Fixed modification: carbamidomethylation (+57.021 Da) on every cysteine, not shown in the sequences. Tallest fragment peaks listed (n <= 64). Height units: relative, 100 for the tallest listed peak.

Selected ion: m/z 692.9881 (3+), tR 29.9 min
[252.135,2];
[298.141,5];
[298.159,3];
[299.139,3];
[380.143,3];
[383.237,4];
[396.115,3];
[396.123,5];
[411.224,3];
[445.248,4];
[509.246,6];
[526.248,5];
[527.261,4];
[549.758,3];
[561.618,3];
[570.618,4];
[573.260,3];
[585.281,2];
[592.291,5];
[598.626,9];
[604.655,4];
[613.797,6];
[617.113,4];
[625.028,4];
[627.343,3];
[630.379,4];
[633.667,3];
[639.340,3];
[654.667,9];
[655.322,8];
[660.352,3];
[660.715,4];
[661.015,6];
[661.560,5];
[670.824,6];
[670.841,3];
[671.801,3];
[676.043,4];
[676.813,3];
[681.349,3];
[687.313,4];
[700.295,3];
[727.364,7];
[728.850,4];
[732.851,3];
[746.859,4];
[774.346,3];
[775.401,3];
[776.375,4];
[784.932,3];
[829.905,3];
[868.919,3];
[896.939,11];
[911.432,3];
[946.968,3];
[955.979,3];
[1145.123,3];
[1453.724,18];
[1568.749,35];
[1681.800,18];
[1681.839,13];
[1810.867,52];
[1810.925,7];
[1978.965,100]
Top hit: S(+79.97)VELDLNQAHMEETPKR
Match probability: 0.90
Could also be: none found
Mods: phosphorylation on S1 | Precursor mass error: +3.7 ppm | Protein match: Maternal embryonic leucine zipper kinase (MELK, Q14680) | Position in protein: 505-521 | Neutral mass: 2075.942 Da | Stretches of unproven order: S1-V2, Q8-R17
Explained peaks: 613.80 y10²⁺; 670.82 y11²⁺; 1453.72 y12; 727.36 y12²⁺; 1568.75 y13; 1681.84 y14; 1810.87 y15; 396.12 b3; 383.24 y3-NH3; 776.38 y13-NH3²⁺; 896.94 y15-H2O²⁺; 946.97 y16-NH3²⁺; 298.14 b3-H3PO4; 411.22 b4-H3PO4; 526.25 b5-H3PO4; 639.34 b6-H3PO4; 687.31 parent-NH3³⁺

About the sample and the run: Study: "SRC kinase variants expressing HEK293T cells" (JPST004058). The biological material was derived from Homo sapiens. Proteins were proteolysed with trypsin.